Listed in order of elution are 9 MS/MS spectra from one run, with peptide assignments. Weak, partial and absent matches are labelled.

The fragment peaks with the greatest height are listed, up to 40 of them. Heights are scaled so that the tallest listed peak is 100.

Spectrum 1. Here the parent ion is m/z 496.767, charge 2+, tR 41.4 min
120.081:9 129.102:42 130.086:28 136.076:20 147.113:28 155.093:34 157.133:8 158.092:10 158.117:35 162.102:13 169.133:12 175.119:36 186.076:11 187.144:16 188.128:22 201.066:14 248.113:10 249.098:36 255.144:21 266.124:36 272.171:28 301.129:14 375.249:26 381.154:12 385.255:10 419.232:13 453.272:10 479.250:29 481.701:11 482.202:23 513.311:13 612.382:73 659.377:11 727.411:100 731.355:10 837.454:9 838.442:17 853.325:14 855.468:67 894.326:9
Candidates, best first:
1) HQN(deam)VQLPR	high
Formula: C42H69N15O13
Monoisotopic mass: 991.5199 Da
Peak annotations:
175.12,y1
272.17,y2
385.26,y3
513.31,y4
612.38,y5
727.41,y6
855.47,y7
266.12,b2
381.15,b3
158.09,y1-NH3
255.14,y2-NH3
838.44,y7-NH3
248.11,b2-H2O
249.10,b2-NH3

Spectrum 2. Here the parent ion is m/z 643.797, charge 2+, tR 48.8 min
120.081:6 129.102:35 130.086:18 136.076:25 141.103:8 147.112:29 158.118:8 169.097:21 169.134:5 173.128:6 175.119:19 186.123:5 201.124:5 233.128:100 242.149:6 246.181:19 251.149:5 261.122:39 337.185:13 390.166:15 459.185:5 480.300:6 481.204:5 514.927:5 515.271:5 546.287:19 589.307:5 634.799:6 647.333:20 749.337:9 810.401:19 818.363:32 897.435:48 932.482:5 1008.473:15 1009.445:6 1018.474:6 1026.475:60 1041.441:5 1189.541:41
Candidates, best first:
1) PYESYTGQN(deam)VK	medium
2) PYESYTGQ(deam)NVK	very low
Positional isomers that this scan does not fully resolve.
Peak annotations (first sequence):
147.11,y1
246.18,y2
546.29,y5
647.33,y6
810.40,y7
897.44,y8
1026.48,y9
1189.54,y10
261.12,b2
390.17,b3
129.10,y1-H2O
130.09,y1-NH3
1008.47,y9-H2O
1009.45,y9-NH3
459.19,b4-H2O
233.13,a2
634.80,precursor-H2O(2+)
136.08,imm. Y

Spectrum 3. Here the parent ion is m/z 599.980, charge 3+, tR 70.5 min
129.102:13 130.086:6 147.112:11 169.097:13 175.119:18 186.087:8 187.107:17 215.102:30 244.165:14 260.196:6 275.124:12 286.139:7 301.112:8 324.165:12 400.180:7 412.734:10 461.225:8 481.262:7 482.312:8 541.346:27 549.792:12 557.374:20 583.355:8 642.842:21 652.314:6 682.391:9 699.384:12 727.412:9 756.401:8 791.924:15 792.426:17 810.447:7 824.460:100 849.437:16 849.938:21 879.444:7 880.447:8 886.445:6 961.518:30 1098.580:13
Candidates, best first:
1) VDANISVHHPGEPLGVR as its M+1 isotope	fairly high
Formula: C78H125N25O24
Monoisotopic mass: 1795.9329 Da
Peak annotations:
175.12,y1
541.35,y5
727.41,y7
824.46,y8
412.73,y8(2+)
961.52,y9
481.26,y9(2+)
1098.58,y10
549.79,y10(2+)
642.84,y12(2+)
699.38,y13(2+)
756.40,y14(2+)
791.92,y15(2+)
849.44,y16(2+)
215.10,b2
286.14,b3
400.18,b4
187.11,a2
186.09,int AN
275.12,int HH
301.11,int DAN
324.17,int SVH
461.23,int SVHH
792.43,y15(2+) isotope
849.94,y16(2+) isotope

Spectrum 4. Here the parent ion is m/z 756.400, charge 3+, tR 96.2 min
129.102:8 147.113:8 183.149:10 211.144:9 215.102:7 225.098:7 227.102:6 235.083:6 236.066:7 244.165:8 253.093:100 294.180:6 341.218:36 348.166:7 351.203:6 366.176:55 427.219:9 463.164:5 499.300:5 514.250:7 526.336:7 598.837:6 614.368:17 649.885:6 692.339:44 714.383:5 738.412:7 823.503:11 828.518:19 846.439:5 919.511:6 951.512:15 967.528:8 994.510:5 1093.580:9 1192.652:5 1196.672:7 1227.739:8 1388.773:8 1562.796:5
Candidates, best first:
1) DHIPITDSPVVVQQHM(ox)LPPK	high
Formula: C101H163N27O30S
Monoisotopic mass: 2266.1780 Da
Peak annotations:
147.11,y1
244.17,y2
341.22,y3
994.51,y8
1093.58,y9
1192.65,y10
1388.77,y12
738.41,y13(2+)
846.44,y15(2+)
951.51,y17(2+)
253.09,b2
366.18,b3
129.10,y1-H2O
919.51,y17-CH4SO(2+)
235.08,b2-H2O
348.17,b3-H2O
225.10,a2
183.15,int IP-CO
211.14,int IP
427.22,int PITD
514.25,int PITDS

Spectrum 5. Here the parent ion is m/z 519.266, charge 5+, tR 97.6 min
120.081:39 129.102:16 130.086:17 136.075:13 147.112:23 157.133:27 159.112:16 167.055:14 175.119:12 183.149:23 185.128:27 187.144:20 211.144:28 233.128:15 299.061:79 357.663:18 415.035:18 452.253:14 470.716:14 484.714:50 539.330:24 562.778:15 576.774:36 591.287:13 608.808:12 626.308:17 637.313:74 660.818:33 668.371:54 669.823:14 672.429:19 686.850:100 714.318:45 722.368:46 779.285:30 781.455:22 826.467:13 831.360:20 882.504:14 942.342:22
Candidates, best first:
1) FSTHESAAHAIVSVN(deam)GTTIEGHVVK	fairly high
Formula: C113H178N32O38
Monoisotopic mass: 2591.2980 Da
Peak annotations:
147.11,y1
539.33,y5
668.37,y6
781.46,y7
882.50,y8
831.36,b8
484.71,b9(2+)
576.77,b11(2+)
626.31,b12(2+)
669.82,b13(2+)
129.10,y1-H2O
130.09,y1-NH3
660.82,b13-H2O(2+)
120.08,imm. F

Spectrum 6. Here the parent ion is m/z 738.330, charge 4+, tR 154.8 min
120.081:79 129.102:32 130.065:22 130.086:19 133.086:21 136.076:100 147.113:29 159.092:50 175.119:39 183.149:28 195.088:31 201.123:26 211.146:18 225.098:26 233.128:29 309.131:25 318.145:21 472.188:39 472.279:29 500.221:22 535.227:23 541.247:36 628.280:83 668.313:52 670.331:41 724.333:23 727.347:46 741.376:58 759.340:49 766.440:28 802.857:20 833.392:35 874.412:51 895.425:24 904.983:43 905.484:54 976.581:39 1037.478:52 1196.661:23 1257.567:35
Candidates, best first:
1) GHNYPVWDTQFSPYGYYFVSGGHDR as its M+1 isotope	fairly high
Formula: C138H177N35O39
Monoisotopic mass: 2948.2943 Da
Peak annotations:
175.12,y1
541.25,y5
628.28,y6
727.35,y7
874.41,y8
1037.48,y9
1257.57,y11
759.34,y13(2+)
802.86,y14(2+)
195.09,b2
309.13,b3
472.19,b4
668.31,b6
318.15,int PYG
120.08,imm. F
136.08,imm. Y
159.09,imm. W

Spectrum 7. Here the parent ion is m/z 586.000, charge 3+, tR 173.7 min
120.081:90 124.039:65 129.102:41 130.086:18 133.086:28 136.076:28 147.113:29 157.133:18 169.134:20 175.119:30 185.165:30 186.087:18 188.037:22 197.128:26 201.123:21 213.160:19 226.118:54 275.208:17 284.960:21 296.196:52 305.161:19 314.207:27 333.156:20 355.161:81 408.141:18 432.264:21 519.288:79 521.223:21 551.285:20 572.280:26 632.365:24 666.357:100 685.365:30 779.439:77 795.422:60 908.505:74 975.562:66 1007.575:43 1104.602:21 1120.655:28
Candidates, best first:
1) LSIIPQEPVLFSGTVR	high
Formula: C81H134N20O23
Monoisotopic mass: 1754.9931 Da
Peak annotations:
175.12,y1
519.29,y5
666.36,y6
779.44,y7
975.56,y9
1104.60,y10
201.12,b2
314.21,b3
296.20,b3-H2O
355.16,int PQE
551.29,int PQEPV
120.08,imm. F

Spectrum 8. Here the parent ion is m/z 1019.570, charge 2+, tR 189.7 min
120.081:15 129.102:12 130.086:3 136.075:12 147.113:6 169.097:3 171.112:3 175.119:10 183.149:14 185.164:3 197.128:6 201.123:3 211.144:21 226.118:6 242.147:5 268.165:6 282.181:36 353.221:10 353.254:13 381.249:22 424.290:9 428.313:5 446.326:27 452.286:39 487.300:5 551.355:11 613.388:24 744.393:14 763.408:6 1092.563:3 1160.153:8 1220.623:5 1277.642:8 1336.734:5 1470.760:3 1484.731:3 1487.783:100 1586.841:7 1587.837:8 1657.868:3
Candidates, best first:
1) AVPLAVPLGQTEVFQ(deam)ALQR	fairly high
Formula: C93H152N24O27
Monoisotopic mass: 2037.1259 Da
Peak annotations:
175.12,y1
487.30,y4
763.41,y6
1092.56,y9
1220.62,y10
1277.64,y11
1487.78,y13
744.39,y13(2+)
1586.84,y14
171.11,b2
268.17,b3
381.25,b4
452.29,b5
551.36,b6
1470.76,y13-NH3
353.25,a4
424.29,a5
183.15,int PL-CO
197.13,int VP
211.14,int PL
242.15,int LQ
282.18,int PLA
120.08,imm. F
1587.84,y14 isotope

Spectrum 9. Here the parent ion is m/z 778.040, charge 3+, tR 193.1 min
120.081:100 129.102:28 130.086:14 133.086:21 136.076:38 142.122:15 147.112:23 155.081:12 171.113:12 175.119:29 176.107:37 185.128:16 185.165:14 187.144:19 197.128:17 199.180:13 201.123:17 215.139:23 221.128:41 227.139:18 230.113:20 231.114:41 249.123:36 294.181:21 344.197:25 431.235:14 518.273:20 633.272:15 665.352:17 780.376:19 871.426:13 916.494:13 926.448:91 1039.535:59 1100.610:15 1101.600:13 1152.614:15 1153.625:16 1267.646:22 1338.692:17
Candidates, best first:
1) FTLTQ(deam)SEADADILFNFSHFK	fairly high
2) FTLTQSEADADILFNFSHFK as its M+1 isotope	very low
Formula: C108H154N24O34
Monoisotopic mass: 2331.1059 Da
Peak annotations (first sequence):
147.11,y1
294.18,y2
431.24,y3
518.27,y4
926.45,y7
1039.54,y8
1152.61,y9
1267.65,y10
1338.69,y11
249.12,b2
129.10,y1-H2O
130.09,y1-NH3
231.11,b2-H2O
344.20,b3-H2O
221.13,a2
187.14,int TL-CO
197.13,int TL-H2O
215.14,int TL
120.08,imm. F
1153.63,y9 isotope

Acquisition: Taxon: Homo sapiens. Sample conditions: run type: fraction series; strain: HEK293; material: cells; dose: 250 µg peptide; fraction: 05. Proteolysis: trypsin. Precursor fragmentation: HCD.